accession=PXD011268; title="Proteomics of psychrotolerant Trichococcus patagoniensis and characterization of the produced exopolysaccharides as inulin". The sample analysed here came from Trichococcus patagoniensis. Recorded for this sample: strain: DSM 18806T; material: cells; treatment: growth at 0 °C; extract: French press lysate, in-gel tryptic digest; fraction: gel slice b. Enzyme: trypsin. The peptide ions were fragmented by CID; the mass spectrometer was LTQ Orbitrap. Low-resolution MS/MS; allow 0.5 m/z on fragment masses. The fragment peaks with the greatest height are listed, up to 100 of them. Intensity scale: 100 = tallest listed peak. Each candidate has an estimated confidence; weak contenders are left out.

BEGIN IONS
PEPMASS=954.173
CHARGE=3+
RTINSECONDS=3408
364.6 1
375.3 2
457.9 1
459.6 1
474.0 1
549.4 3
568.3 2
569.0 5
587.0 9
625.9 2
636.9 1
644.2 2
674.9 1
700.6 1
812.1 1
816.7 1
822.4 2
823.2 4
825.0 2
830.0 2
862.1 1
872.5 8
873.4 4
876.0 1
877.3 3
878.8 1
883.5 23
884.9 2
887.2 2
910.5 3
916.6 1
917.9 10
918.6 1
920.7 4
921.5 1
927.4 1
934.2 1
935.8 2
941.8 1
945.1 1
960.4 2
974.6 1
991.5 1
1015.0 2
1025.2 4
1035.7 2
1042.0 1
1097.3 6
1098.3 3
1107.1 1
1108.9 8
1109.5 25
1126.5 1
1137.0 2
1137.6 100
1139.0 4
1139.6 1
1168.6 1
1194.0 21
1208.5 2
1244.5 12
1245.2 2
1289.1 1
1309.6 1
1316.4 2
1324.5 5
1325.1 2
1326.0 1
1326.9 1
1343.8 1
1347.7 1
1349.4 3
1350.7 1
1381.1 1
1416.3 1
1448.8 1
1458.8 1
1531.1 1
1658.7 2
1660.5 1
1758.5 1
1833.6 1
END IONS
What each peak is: 1137.6 (y22^2), 1109.5 (y21^2), 883.5 (y25^3), 1194.0 (y23^2), 1244.5 (y24^2), 587.0 (b5), 1324.5 (y25^2), 1025.2 (y19^2)
Peptide: IVC(+57.02)TIGPASESVETLVKLMNAGMNVAR [99%]
Modifications: carbamidomethylation on C3; Explained intensity: 57%; Backbone bonds with an ion: 6 of 26; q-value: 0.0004; Protein match: Pyruvate kinase (C8U37_10753, A0A2T5ILI6); Residues: 6-32; Observed mass: 2859.497 Da; Stretches of unproven order: I1-V2, P7-A8, S9-R27